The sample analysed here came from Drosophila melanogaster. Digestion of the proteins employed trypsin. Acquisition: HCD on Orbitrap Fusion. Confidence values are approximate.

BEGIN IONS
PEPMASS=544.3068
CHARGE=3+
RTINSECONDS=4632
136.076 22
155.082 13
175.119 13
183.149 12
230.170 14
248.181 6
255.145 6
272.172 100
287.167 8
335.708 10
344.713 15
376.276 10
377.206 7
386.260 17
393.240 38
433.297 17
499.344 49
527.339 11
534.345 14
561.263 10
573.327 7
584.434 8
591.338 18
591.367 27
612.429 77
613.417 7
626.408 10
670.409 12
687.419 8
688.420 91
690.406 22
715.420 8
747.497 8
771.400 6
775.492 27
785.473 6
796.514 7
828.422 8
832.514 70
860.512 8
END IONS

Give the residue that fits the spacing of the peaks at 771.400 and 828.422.
Gap 57.022: glycine (G), residue mass 57.021.

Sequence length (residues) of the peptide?
It has 13 residues.

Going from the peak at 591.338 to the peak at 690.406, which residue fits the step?
It works out to 99.068, which fits valine (V) (residue mass 99.068).

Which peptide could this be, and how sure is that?
[TMT6plex]-M[Oxidation]LTVLGPISSDPR
Estimated confidence: 99%

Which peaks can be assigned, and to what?
y1 +R = 175.119, y2 +P = 272.172, y5 +SSD = 561.263, y7 +PI = 771.400, y8 +G = 828.422, b1 +[TMT6plex]-M[Oxidation] = 377.206, b3 +LT = 591.338, b4 +V = 690.406, b6 +LG = 860.512, y2-17 = 255.145, b3-64 = 527.339, b3-18 = 573.327, b4-64 = 626.408, b5-18 = 785.473, b6-64 = 796.514, a6 = 832.514, intact tag = 230.170